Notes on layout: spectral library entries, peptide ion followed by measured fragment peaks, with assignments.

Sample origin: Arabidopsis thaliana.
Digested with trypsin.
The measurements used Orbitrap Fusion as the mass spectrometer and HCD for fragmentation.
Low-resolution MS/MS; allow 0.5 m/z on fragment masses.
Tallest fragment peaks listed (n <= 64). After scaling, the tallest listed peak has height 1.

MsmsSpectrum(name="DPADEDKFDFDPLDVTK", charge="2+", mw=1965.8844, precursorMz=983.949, mz_array=np.array([213.1,230.1,247.9,248.3,284.2,326.1,348.3,397.1,399.0,413.3,462.3,508.1,527.2,529.3,575.7,625.7,643.5,648.1,653.3,654.1,657.6,672.4,673.4,673.9,675.0,753.6,768.5,772.1,785.1,788.2,801.5,811.7,842.9,851.5,861.4,878.2,878.7,890.4,909.0,918.0,919.0,919.6,926.8,927.6,930.9,934.2,935.4,936.0,975.2,975.9,976.7,1015.3,1120.8,1162.3,1180.2,1181.5,1196.1,1196.5,1197.4,1198.4,1295.5,1296.4,1297.6,1302.7]), intensity_array=np.array([0.12,0.07,0.12,0.18,0.15,0.17,0.07,0.07,0.13,0.07,0.24,0.07,0.08,0.26,0.07,0.09,0.25,0.11,0.11,0.13,0.08,1.00,0.24,0.14,0.08,0.10,0.12,0.08,0.08,0.08,0.14,0.09,0.07,0.11,0.14,0.09,0.13,0.08,0.10,0.10,0.14,0.16,0.89,0.42,0.08,0.11,0.31,0.08,0.26,0.11,0.17,0.13,0.08,0.14,0.15,0.07,0.07,0.08,0.09,0.08,0.35,0.25,0.13,0.09]), ion=["b2","y2-H2O","","y2","b3","","","","b4","","y4","","","","","","b6","","","","","y6","y6+i","","","","","","y13²⁺","","","","","","","y15²⁺","","a8","","","","","y16²⁺","","","","","","p-H2O²⁺","","","b9-H2O","","","","","","y10","","","b11","b11+i","",""])
Probability correct: 0.99

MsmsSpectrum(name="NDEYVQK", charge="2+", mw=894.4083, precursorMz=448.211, mz_array=np.array([202.1,213.0,228.1,230.1,235.1,239.1,240.2,245.1,257.1,258.1,259.0,263.1,275.1,276.0,293.0,297.0,300.1,307.2,321.2,324.2,325.1,339.3,342.2,354.2,355.7,359.1,359.9,372.1,374.3,375.2,390.2,392.2,400.2,408.1,409.3,410.2,411.4,417.2,418.1,429.3,431.1,441.3,459.1,460.1,471.1,488.3,489.3,507.1,516.2,517.2,521.9,537.3,538.3,573.3,613.4,633.4,648.5,649.4,666.4,667.3,710.4,781.4,791.4,792.3]), intensity_array=np.array([0.25,0.28,0.31,0.31,0.13,0.10,0.25,0.10,0.38,1.00,0.10,0.10,0.51,0.13,0.12,0.08,0.08,0.23,0.08,0.09,0.28,0.21,0.11,0.10,0.73,0.21,0.09,0.10,0.49,0.10,0.08,0.10,0.12,0.24,0.09,0.11,0.12,0.08,0.26,0.08,0.11,0.14,0.08,0.13,0.09,0.12,0.08,0.08,0.08,0.11,0.09,0.70,0.28,0.09,0.56,0.08,0.25,0.12,0.38,0.13,0.22,0.26,0.23,0.09]), ion=["a2","b2-NH3","","b2","","","","","y2-H2O","","","","y2","","","","","","","","","","b3-NH3","","","b3","","","y3","y3+i","","","","","","","","","","","","","","","","","","","","","","y4","y4+i","","","","","","y5","y5+i","","y6","",""])
Probability correct: 0.99

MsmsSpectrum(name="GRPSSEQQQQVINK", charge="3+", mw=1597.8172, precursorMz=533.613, mz_array=np.array([214.1,226.2,228.0,240.0,243.1,244.1,257.1,258.2,261.2,262.1,289.7,298.6,307.8,339.2,351.3,356.3,357.2,362.8,368.2,370.1,371.5,372.1,374.3,398.2,411.8,418.2,420.5,436.0,467.3,469.1,473.5,474.4,484.3,485.3,486.4,499.8,500.4,529.3,563.7,583.3,584.0,584.6,585.4,586.3,601.4,602.4,613.4,614.3,614.9,615.2,657.5,712.4,713.4,714.4,729.4,730.5,742.4,743.4,840.4,853.5,857.5,858.4,870.5,871.3]), intensity_array=np.array([0.40,0.10,0.15,0.51,0.10,0.36,0.10,0.14,0.64,0.14,0.20,0.11,0.26,0.10,0.10,0.19,0.12,0.11,0.19,0.10,0.23,0.20,0.52,0.13,0.11,0.13,0.17,0.15,0.31,0.10,0.42,0.10,0.10,0.48,0.15,0.32,0.12,0.10,0.15,0.10,0.10,0.12,0.16,0.34,0.51,0.17,0.14,1.00,0.10,0.22,0.10,0.51,0.14,0.21,0.52,0.18,0.44,0.29,0.21,0.10,0.16,0.12,0.18,0.16]), ion=["b2","","","","b5²⁺ or y2-H2O","","","","y2","","","","b6²⁺","","","y3-H2O","","","","","","","y3","b4","","","","b8²⁺","b5-H2O","","y4","y4+i","","b5","b5+i","b9²⁺","","","b10²⁺","","","","","","y5","y5+i","b11²⁺","b6","","","","","","","y6","y6+i","b7","","","","y7","","b8",""])
Probability correct: 0.99

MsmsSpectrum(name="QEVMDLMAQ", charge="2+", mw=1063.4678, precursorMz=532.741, mz_array=np.array([201.1,202.1,203.2,218.0,218.9,229.1,230.0,243.2,247.0,258.1,312.2,326.2,339.3,340.1,346.1,349.1,357.2,358.0,360.2,395.2,411.0,425.2,433.3,435.5,443.2,457.1,458.3,463.0,470.5,471.1,472.0,476.0,477.6,486.0,487.1,488.0,495.5,521.5,563.3,570.2,573.4,585.2,586.2,587.0,588.7,603.2,604.4,617.8,621.1,652.4,671.3,674.5,688.4,690.4,693.9,698.3,699.1,716.4,801.3,819.9,829.4,829.8,905.8,1208.5]), intensity_array=np.array([0.66,0.08,0.15,1.00,0.09,0.11,0.20,0.09,0.19,0.24,0.09,0.08,0.11,0.23,0.19,0.10,0.41,0.08,0.30,0.07,0.10,0.07,0.07,0.09,0.10,0.11,0.09,0.07,0.07,0.08,0.09,0.07,0.11,0.09,0.08,0.10,0.09,0.07,0.10,0.11,0.14,0.48,0.67,0.20,0.07,0.37,0.07,0.19,0.08,0.07,0.07,0.16,0.11,0.07,0.08,0.43,0.10,0.41,0.07,0.07,0.14,0.08,0.07,0.11]), ion=["y2-NH3","","","y2","","","a2","","","b2","","","b3-H2O","b3-NH3","","y3","b3","b3+i","","","","","","","","","","","","","","","","","","","","","","","","b5-H2O","b5-NH3","b5-NH3+i","","b5","b5+i","","","","","","a6","y6-H2O","","b6-H2O","b6-H2O+i","b6","","","b7-H2O","","",""])
Probability correct: 0.99